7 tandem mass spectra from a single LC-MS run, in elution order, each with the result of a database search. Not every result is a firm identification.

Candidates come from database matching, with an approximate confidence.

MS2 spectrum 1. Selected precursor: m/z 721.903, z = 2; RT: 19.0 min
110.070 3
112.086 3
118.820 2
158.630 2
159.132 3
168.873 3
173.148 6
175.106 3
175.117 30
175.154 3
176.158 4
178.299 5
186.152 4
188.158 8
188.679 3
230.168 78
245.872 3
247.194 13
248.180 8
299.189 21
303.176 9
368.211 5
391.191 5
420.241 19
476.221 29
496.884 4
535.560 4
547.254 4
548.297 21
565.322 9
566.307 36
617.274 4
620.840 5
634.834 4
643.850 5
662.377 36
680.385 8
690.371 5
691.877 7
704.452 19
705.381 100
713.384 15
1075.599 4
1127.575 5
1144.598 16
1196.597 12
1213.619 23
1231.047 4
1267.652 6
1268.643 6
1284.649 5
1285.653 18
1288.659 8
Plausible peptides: none found

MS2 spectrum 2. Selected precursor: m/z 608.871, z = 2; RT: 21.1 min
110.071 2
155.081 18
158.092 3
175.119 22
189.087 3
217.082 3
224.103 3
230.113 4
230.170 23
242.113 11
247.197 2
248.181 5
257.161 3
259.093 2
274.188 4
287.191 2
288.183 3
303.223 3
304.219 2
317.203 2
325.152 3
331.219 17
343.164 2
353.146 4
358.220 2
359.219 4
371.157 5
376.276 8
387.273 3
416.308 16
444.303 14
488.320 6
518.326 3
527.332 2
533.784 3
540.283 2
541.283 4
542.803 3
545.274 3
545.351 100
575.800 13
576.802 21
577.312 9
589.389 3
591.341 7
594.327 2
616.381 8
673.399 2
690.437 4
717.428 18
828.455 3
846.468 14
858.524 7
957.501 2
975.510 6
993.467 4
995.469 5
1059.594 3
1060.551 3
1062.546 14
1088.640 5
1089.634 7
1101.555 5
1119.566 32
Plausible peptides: no confident match

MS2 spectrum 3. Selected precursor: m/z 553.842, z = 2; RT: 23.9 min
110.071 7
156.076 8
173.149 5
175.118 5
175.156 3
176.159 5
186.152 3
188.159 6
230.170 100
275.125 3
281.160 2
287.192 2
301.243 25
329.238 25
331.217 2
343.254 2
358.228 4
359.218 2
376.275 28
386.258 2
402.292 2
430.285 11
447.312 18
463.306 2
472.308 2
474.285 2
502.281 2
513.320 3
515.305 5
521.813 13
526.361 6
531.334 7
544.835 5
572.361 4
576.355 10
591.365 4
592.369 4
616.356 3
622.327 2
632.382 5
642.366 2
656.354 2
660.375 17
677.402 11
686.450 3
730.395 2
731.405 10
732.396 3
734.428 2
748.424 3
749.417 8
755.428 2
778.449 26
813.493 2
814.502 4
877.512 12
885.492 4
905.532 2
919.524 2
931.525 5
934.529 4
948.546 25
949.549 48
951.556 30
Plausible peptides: no peptide assigned

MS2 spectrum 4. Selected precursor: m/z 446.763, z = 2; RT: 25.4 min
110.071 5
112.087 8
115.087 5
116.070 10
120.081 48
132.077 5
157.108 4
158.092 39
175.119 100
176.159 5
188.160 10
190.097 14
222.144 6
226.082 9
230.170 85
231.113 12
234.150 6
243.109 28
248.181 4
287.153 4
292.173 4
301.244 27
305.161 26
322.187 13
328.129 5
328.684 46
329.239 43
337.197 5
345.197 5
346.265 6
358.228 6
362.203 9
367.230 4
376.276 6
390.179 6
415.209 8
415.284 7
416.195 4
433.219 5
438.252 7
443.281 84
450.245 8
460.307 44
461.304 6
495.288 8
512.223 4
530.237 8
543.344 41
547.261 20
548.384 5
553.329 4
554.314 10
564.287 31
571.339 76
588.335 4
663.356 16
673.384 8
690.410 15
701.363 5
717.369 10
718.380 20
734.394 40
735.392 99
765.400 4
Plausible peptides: unknown

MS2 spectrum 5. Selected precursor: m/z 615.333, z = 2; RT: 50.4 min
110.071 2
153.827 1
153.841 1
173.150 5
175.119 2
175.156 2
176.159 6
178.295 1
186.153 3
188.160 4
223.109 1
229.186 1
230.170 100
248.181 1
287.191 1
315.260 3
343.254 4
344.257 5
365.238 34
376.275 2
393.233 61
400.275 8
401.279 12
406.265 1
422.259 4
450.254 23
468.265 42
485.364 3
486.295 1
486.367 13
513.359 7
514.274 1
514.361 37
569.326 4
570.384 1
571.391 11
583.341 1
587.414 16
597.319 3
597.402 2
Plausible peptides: no confident match

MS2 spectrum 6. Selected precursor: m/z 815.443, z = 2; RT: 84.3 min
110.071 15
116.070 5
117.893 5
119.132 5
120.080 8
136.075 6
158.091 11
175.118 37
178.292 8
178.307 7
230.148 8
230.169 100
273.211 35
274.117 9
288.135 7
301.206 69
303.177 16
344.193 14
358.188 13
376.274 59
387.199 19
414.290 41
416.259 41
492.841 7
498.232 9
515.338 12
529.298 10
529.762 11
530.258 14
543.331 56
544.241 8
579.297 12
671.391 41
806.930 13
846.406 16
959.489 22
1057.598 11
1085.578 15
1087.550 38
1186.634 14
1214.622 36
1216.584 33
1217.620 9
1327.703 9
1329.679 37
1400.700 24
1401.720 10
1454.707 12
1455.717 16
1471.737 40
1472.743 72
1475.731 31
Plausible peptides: {"[TMT6plex]-ALEEERAGLEQR": "50%"}
Ions assigned:
mz,ion
230.169,whole tag
301.206,b1
543.331,b3
414.290,b2
1087.550,y9
175.118,y1
1329.679,y11
273.211,a1
1216.584,y10
303.177,y2
1085.578,b8
806.930,precursor-NH3^2
515.338,a3
158.091,y1-NH3
1327.703,b10

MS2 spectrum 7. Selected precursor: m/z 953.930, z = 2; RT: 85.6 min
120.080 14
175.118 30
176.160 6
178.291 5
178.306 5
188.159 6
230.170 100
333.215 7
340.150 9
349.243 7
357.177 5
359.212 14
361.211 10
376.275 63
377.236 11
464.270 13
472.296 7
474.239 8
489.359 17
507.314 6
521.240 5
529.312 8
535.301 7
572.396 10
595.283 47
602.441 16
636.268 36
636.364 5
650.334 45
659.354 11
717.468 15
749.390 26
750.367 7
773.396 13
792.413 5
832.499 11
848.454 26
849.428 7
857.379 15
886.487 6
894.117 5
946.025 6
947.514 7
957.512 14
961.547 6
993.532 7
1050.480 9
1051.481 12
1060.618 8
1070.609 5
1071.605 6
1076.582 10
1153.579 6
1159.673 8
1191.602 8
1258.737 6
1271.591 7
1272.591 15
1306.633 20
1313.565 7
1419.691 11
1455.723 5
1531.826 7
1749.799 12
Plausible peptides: {"[TMT6plex]-MC[Carbamidomethyl]DLVSDFDGFSER": "70%"}
Ions assigned:
mz,ion
230.170,whole tag
595.283,y5
636.268,b3
175.118,y1
857.379,y7
120.080,immonium F
1051.481,b7 iso1
361.211,b1
1050.480,b7
333.215,a1
1271.591,y11
521.240,b2

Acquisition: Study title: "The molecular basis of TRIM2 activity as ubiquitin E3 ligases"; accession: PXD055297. Species in the dataset: Homo sapiens and Mus musculus. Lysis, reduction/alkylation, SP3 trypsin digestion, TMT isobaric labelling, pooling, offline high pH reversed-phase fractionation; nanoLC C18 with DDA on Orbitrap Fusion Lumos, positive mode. Sample details: method: TMT isobaric labelling, high pH reversed-phase fractionation, nanoLC-MS/MS DDA; fraction: fraction 10. The enzyme used for digestion was trypsin. Fragmented using HCD.